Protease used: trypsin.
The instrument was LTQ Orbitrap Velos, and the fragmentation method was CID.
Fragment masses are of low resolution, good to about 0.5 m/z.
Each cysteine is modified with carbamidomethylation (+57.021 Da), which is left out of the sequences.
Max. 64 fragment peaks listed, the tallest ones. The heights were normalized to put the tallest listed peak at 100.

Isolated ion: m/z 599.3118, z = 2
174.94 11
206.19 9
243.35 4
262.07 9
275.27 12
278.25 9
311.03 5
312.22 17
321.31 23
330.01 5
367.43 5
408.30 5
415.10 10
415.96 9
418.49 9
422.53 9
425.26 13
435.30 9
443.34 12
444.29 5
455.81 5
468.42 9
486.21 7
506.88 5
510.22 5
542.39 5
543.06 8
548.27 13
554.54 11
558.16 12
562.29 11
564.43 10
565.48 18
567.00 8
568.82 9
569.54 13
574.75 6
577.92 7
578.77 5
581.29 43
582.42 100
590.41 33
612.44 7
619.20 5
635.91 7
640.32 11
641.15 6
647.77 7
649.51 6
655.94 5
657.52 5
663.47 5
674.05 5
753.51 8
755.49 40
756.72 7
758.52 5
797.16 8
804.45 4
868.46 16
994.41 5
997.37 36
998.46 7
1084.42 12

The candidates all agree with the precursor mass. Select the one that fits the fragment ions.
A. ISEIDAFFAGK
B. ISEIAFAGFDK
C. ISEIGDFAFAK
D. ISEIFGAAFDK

Candidate A. Compare the matched b and y ions: 13 for A, 8 for B, 7 for C and 10 for D.

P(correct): 0.99
Fragment assignments:
y3: 275.27
b3-H2O: 312.22
b3: 330.01
b4-H2O: 425.26
b4: 443.34
b4 M+1: 444.29
b5: 558.16
y5: 569.54
precursor-H2O²⁺: 590.41
y6: 640.32
y6 M+1: 641.15
y7: 755.49
b7-H2O: 758.52
y8: 868.46
b9: 994.41
y9: 997.37
y9 M+1: 998.46
y10: 1084.42